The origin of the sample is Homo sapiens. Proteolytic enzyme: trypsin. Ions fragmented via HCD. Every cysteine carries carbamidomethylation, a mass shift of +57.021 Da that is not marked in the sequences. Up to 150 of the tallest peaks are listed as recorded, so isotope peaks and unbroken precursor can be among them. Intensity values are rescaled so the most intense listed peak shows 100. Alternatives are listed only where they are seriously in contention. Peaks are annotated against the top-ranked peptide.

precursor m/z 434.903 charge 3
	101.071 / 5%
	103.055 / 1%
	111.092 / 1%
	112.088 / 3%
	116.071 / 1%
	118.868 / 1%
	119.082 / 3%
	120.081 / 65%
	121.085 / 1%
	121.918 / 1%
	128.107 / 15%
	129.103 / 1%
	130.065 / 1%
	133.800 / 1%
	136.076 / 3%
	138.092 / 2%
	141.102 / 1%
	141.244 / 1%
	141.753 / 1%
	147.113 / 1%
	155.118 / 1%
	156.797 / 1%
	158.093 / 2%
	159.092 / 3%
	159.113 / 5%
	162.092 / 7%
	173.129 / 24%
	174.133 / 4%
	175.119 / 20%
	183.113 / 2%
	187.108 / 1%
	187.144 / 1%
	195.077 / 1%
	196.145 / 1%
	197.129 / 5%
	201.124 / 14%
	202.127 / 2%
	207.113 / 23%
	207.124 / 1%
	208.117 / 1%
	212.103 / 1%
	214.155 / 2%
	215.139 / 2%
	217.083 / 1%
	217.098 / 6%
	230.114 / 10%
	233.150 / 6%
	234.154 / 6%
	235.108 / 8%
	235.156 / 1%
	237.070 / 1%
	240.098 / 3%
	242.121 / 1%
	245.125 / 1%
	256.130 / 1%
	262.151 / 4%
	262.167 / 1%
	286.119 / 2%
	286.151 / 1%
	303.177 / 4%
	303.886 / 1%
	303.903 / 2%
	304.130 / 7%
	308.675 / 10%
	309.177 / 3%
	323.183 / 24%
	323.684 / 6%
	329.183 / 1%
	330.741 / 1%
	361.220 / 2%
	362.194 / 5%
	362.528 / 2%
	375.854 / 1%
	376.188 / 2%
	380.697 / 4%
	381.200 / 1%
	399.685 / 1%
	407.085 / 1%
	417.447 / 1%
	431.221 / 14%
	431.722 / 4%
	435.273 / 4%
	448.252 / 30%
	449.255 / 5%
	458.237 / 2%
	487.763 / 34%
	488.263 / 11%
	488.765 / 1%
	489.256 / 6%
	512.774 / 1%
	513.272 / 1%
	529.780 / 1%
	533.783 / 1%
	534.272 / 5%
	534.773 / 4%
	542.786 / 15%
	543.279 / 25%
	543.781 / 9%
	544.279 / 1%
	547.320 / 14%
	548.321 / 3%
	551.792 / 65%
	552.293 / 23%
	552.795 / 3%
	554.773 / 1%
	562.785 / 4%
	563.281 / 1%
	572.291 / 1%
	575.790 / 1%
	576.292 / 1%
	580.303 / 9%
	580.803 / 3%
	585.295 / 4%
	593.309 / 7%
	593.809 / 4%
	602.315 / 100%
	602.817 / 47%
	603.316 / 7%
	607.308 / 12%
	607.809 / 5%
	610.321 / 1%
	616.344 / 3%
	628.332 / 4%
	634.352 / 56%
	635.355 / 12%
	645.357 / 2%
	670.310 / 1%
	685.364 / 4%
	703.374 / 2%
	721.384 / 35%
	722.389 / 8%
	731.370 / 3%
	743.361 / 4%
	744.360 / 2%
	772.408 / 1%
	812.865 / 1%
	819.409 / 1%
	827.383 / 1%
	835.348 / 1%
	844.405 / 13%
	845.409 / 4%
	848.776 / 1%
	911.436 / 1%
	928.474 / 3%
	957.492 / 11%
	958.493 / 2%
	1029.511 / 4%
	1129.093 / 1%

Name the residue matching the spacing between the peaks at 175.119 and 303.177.
The residue matching the gap of 128.058 is glutamine (Q), residue mass 128.059.

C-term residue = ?
Arginine, R.

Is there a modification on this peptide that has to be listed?
Negative.

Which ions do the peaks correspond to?
175.119 is y(1), 303.177 is y(2), 489.256 is y(3), 645.357 is y(4), 323.183 is y(4)++, 380.697 is y(5)++, 431.221 is y(6)++, 487.763 is y(7)++, 551.792 is y(8)++, 602.315 is y(9)++, 201.124 is b(2), 329.183 is b(3), 158.093 is y(1)-NH3, 286.151 is y(2)-NH3, 628.332 is y(4)-NH3, 743.361 is y(5)-NH3, 844.405 is y(6)-NH3, 957.492 is y(7)-NH3, 542.786 is y(8)-H2O++, 543.279 is y(8)-NH3++, 593.309 is y(9)-H2O++, 183.113 is b(2)-H2O, 173.129 is a(2), 187.144 is int. LT-CO, 197.129 is int. LT-H2O, 212.103 is int. TQ-H2O, 215.139 is int. LT, 217.083 is int. TD, 230.114 is int. TQ, 101.071 is imm. Q, 112.088 is imm. R-NH3, 159.092 is imm. W, 174.133 is a(2) M+1, 202.127 is b(2) M+1, 323.684 is y(4)++ M+1, 381.200 is y(5)++ M+1, 431.722 is y(6)++ M+1, 488.263 is y(7)++ M+1, 488.765 is y(7)++ M+2, 543.781 is y(8)-NH3++ M+1, 544.279 is y(8)-NH3++ M+2, 552.293 is y(8)++ M+1, 552.795 is y(8)++ M+2, 593.809 is y(9)-H2O++ M+1, 602.817 is y(9)++ M+1, 603.316 is y(9)++ M+2, 744.360 is y(5)-NH3 M+1, 845.409 is y(6)-NH3 M+1, 958.493 is y(7)-NH3 M+1

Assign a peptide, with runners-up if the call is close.
VTQLTDRWQR (confidence 99%)

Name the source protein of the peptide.
Desmoplakin (DSP, P15924), residues 860 to 869.